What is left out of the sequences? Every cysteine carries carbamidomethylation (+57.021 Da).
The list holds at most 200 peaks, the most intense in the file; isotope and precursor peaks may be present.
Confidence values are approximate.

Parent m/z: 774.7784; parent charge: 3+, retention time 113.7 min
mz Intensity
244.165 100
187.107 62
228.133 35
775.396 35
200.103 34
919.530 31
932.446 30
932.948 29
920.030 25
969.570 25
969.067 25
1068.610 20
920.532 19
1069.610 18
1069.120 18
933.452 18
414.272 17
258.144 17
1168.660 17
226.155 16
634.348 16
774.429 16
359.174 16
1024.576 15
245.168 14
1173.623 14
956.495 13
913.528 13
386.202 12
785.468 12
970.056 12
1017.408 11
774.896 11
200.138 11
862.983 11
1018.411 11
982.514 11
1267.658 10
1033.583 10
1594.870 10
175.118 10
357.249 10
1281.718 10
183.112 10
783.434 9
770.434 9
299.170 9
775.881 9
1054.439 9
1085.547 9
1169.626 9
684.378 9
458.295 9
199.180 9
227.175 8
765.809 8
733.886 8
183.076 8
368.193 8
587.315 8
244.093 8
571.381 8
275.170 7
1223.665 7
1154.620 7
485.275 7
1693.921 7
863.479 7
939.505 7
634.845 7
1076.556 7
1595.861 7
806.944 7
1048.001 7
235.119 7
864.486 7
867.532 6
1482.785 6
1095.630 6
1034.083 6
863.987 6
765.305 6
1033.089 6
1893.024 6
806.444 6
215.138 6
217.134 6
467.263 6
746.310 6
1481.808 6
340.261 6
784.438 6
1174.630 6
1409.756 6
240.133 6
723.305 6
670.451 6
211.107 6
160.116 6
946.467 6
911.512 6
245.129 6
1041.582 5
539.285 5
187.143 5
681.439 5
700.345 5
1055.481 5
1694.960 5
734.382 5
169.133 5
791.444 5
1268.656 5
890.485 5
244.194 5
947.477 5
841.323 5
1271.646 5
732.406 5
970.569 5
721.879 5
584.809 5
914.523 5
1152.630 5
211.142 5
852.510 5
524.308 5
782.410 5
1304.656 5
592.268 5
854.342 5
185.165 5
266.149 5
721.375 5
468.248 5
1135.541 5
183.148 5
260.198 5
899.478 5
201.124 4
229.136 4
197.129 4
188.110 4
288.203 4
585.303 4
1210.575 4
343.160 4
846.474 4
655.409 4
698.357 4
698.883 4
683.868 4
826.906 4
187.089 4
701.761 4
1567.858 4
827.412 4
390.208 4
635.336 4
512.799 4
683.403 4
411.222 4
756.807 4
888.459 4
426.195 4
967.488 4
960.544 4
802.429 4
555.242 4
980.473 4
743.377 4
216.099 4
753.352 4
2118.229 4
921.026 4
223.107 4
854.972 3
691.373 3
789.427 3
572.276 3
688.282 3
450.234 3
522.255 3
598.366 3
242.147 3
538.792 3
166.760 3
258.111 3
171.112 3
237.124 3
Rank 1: SVAQVILRWDLQQDVITIPK
Conf.: 99%
PTMs: none
Elemental formula: C106H176N28O30
Monoisotopic mass: 2321.3107 Da
Matched intensity: 47%
Bonds covered: 16 of 19
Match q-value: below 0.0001
Residues the ladder does not order: S1-V2, W9-D10, P19-K20
What each peak is:
244.165,y2 +PK
357.249,y3 +I
458.295,y4 +T
571.381,y5 +I
670.451,y6 +V
785.468,y7 +D
913.528,y8 +Q
1041.582,y9 +Q
806.444,y13^2+
862.983,y14^2+ +L
919.530,y15^2+ +I
969.067,y16^2+ +V
1033.089,y17^2+ +Q
1068.610,y18^2+ +A
187.107,b2 +SV
258.144,b3 +A
386.202,b4 +Q
485.275,b5 +V
867.532,b8 +ILR
1168.660,b10 +WD
1281.718,b11 +L
226.155,y2-H2O
1024.576,y9-NH3
1594.870,y13-NH3
960.544,y16-NH3^2+
2118.229,y18-H2O
240.133,b3-H2O
368.193,b4-H2O
467.263,b5-H2O
468.248,b5-NH3
171.112,VA internal
183.148,IP-CO internal
187.143,IT-CO internal
197.129,IT-H2O internal
199.180,IL-CO internal
200.103,AQ internal
200.138,QV-CO internal
211.142,IP internal
215.138,IT internal
216.099,QD-CO internal
227.175,IL internal
228.133,QV internal
242.147,LQ internal
244.093,QD internal
299.170,VAQ internal
343.160,QDV internal
188.110,b2 13C
229.136,QV internal 13C
245.168,y2 13C
806.944,y13^2+ 13C
863.479,y14^2+ 13C
863.987,y14^2+ 13C2
864.486,y14^2+ 13C3
920.030,y15^2+ 13C
920.532,y15^2+ 13C2
921.026,y15^2+ 13C3
969.570,y16^2+ 13C
1033.583,y17^2+ 13C
1034.083,y17^2+ 13C2
1069.120,y18^2+ 13C
1595.861,y13-NH3 13C

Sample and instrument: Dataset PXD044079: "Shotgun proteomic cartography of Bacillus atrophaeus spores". This sample is of Bacillus atrophaeus ATCC 9372 origin. Experimental condition: strain: ATCC 9372; material: spores; extract: SDS-PAGE single band, trypsin digest. Cleavage enzyme: trypsin. Data were collected on Q Exactive HF.